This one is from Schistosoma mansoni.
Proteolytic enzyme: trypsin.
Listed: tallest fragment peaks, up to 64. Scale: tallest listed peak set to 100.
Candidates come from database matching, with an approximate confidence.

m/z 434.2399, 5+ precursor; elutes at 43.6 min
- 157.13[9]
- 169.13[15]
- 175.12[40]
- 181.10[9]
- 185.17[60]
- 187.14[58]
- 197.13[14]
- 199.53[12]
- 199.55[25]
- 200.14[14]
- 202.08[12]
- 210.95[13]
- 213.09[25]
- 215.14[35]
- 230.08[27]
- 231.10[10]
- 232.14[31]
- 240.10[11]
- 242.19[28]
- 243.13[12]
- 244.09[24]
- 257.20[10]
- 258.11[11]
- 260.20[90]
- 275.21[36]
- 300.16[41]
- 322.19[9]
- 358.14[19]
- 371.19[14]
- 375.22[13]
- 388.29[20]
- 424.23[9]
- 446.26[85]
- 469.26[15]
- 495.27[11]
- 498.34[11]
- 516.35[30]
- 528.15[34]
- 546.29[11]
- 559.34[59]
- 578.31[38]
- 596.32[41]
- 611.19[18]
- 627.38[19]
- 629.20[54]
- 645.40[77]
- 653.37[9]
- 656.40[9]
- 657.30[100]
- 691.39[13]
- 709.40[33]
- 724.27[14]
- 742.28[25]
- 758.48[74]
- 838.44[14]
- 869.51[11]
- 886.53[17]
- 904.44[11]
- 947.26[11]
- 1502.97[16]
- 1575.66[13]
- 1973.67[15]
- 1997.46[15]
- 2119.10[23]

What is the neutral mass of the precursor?
With 1.00728 as the proton mass, (m/z − 1.00728) × 5 = 2166.163 Da.

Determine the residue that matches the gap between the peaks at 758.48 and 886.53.
The step is 128.05; glutamine (Q) has residue mass 128.06 and matches it.

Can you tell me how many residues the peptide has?
Residue count: 19.

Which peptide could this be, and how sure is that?
KSHAATLETLNDQIEQLKK
Confidence in the match: 99%
Runners-up: n/a

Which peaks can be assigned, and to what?
y2-H2O at 257.20 | y2 at 275.21 | internal NDQ at 358.14 | internal QIE at 371.19 | y3 at 388.29 | b4 at 424.23 | b5 at 495.27 | y4-H2O at 498.34 | y4 at 516.35 | b6-H2O at 578.31 | b6 at 596.32 | y5-H2O at 627.38 | y5 at 645.40 | b7-H2O at 691.39 | b7 at 709.40 | y6 at 758.48 | b8 at 838.44 | y7-NH3 at 869.51 | y7 at 886.53

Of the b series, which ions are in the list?
b4, b5, b6, b7 and b8.

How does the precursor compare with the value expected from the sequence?
Theory gives m/z 434.2402; the error is then -0.6 ppm.

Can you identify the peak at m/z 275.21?
The signal at m/z 275.21 is annotated y2: the last 2 residues (KK), charge 1+.